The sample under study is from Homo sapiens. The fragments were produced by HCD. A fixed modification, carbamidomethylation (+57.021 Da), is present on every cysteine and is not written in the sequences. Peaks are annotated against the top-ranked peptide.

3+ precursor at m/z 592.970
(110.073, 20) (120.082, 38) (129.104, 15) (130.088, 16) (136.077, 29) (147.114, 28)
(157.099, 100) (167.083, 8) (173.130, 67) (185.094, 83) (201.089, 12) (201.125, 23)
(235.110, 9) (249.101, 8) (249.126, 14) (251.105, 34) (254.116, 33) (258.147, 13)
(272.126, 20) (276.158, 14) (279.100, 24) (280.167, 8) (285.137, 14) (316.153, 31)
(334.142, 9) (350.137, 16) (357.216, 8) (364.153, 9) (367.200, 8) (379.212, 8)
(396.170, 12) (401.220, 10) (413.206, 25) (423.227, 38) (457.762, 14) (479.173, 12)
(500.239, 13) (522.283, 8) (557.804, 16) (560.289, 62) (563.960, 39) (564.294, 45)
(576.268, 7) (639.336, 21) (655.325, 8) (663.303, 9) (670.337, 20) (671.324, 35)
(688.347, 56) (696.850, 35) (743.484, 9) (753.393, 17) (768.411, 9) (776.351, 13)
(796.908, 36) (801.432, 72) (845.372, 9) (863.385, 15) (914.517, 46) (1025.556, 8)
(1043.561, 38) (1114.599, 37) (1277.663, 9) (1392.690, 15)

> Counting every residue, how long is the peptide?
15 residues long.

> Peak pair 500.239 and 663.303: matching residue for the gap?
The step is 163.064; tyrosine (Y) has residue mass 163.063 and matches it.

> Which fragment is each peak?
{"y1": 147.11, "y2": 276.16, "y3": 423.23, "y4": 560.29, "y5": 688.35, "y6": 801.43, "y6(2+)": 401.22, "y7": 914.52, "y7(2+)": 457.76, "y8": 1043.56, "y8(2+)": 522.28, "y9": 1114.60, "y9(2+)": 557.80, "y10": 1277.66, "y10(2+)": 639.34, "y11": 1392.69, "y11(2+)": 696.85, "y12(2+)": 753.39, "y13(2+)": 796.91, "y14(3+)": 563.96, "b2": 185.09, "b3": 272.13, "b5": 500.24, "b6": 663.30, "b8": 863.39, "y1-18": 129.10, "y1-17": 130.09, "y2-18": 258.15, "y5-18": 670.34, "y5-17": 671.32, "y8-18": 1025.56, "b2-18": 167.08, "b3-18": 254.12, "b4-18": 367.20, "b8-18": 845.37, "a2": 157.10, "internal SI-28": 173.13, "internal AE": 201.09, "internal SI": 201.13, "internal YA": 235.11, "internal DY-28": 251.11, "internal DY": 279.10, "internal HF": 285.14, "internal SID": 316.15, "internal DYA": 350.14, "internal YAE": 364.15, "internal LQH": 379.21, "internal PSID": 413.21, "internal PSIDY": 576.27, "immonium H": 110.07, "immonium F": 120.08, "immonium Y": 136.08, "y14(3+) 13C": 564.29}

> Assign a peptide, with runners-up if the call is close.
SPSIDYAELLQHFEK
Estimated confidence: 98%